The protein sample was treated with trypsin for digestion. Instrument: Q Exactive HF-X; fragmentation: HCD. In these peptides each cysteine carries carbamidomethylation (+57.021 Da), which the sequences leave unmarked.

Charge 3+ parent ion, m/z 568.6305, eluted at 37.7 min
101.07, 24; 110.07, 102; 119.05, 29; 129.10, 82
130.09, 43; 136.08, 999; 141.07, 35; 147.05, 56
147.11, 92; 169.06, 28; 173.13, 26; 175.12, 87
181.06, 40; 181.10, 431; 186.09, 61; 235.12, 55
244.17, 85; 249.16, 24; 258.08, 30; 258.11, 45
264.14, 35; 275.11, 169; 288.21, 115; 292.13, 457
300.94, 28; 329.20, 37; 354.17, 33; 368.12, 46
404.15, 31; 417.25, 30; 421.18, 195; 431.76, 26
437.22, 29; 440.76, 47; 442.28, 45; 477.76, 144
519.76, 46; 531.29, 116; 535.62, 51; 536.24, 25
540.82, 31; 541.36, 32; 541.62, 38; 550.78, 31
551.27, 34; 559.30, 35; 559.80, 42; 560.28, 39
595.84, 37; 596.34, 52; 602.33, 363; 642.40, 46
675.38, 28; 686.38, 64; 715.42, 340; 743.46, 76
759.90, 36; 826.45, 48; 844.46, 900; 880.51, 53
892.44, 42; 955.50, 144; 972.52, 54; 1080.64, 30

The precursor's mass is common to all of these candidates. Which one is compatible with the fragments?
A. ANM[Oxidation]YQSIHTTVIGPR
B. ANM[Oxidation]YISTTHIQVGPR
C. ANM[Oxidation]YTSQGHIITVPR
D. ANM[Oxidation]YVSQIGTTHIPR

Selected: A, ANM[Oxidation]YQSIHTTVIGPR.

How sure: confident, 99%
Peaks accounted for: immonium Y 136.08, immonium H 110.07, y1 175.12, y7 743.46, y12²⁺ 686.38, b2 186.09, y8 880.51, y11-NH3²⁺ 596.34, y8²⁺ 440.76, y6 642.40, y4 442.28, y3 329.20, y11-H2O²⁺ 595.84, y13²⁺ 759.90, y10²⁺ 540.82, y10 1080.64, b2-NH3 169.06, y8-H2O²⁺ 431.76, immonium Q 101.07
Likely interfering peptide: YQEIANEIR, charge 2, m/z 568.30; its peaks: y2 288.21, b2 292.13, y3 417.25, b3 421.18, y4 531.29, y5 602.33, y6 715.42, y7 844.46, y8 972.52